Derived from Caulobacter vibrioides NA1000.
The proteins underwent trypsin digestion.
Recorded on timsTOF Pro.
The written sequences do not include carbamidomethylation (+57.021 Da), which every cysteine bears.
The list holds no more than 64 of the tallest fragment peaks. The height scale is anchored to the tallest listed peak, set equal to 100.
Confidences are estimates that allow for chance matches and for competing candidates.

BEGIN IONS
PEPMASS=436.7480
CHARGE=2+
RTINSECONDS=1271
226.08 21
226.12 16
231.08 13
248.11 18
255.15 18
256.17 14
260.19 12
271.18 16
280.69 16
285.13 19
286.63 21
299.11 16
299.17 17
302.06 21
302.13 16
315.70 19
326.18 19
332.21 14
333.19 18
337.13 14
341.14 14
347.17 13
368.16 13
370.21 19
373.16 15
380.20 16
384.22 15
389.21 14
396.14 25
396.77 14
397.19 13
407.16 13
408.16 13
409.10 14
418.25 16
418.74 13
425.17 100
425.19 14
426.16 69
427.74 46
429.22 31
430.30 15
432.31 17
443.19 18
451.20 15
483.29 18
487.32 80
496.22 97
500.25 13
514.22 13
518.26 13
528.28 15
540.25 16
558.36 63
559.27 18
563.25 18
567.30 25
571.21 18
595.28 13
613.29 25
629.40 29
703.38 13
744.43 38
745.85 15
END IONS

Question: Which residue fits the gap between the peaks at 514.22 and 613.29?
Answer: The separation is 99.07, consistent with valine (V) at residue mass 99.07.

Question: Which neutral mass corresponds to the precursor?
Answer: 871.481 Da, from (m/z − 1.00728) × 2.

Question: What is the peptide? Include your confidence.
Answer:
  QDAAGAVIK (99%)

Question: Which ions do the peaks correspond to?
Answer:
m/z 260.19: y2
m/z 430.30: y4
m/z 487.32: y5
m/z 558.36: y6
m/z 629.40: y7
m/z 744.43: y8
m/z 443.19: b5
m/z 514.22: b6
m/z 613.29: b7
m/z 226.08: b2-H2O
m/z 368.16: b4-H2O
m/z 426.16: b5-NH3
m/z 496.22: b6-H2O
m/z 595.28: b7-H2O
m/z 427.74: prec-H2O++
m/z 299.17: internal AGAV

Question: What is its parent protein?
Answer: SCO1/SenC family protein (CCNA_03618, A0A0H3CC20), residues 25 to 33.